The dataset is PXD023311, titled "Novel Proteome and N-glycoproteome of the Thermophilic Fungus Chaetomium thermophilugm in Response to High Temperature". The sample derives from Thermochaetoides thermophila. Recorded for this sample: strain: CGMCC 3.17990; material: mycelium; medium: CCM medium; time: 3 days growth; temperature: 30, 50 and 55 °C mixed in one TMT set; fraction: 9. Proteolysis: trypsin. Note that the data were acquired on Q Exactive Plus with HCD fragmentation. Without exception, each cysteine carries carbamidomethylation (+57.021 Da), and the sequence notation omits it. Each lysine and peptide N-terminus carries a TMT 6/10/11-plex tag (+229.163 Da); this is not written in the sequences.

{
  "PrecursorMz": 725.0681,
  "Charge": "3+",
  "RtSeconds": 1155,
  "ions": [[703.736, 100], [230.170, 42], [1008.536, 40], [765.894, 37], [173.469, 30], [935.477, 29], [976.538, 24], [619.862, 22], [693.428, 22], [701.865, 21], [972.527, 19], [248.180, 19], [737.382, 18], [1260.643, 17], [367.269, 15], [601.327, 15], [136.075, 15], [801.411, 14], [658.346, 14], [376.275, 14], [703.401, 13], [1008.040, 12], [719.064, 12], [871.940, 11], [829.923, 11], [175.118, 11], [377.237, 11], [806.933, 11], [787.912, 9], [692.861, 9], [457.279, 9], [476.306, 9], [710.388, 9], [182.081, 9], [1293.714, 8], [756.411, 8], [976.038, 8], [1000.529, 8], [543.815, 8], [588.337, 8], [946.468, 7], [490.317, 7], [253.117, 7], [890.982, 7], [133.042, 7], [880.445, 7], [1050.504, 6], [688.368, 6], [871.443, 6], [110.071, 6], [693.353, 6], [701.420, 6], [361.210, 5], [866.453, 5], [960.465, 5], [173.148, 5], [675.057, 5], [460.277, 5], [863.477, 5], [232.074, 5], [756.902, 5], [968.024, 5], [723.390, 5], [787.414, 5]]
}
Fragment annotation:
y1+ +R	175.118
y9+	935.477
y10+ +D	1050.504
y12+ +PL	1260.643
y14++ +YK	890.982
b3++ +YYK	457.279
b6++ +PLD	619.862
b9++ +GSE	756.411
b10++ +T	806.933
b11++ +L	863.477
p-H2O+++	719.064
imm. Y	136.075
intact tag	230.170
Call: YYKPLDGSETLTTAR
ID confidence: 99%
PTMs: only the fixed ones
Elemental formula: C92[13C]8H159N21[15N]2O30
Calculated mass: 2172.1832 Da
Precursor error: -0.3 ppm
Bonds covered: 8 of 14
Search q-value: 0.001
Stretches of unproven order: Y2-K3, P4-L5, G7-E9, T12-A14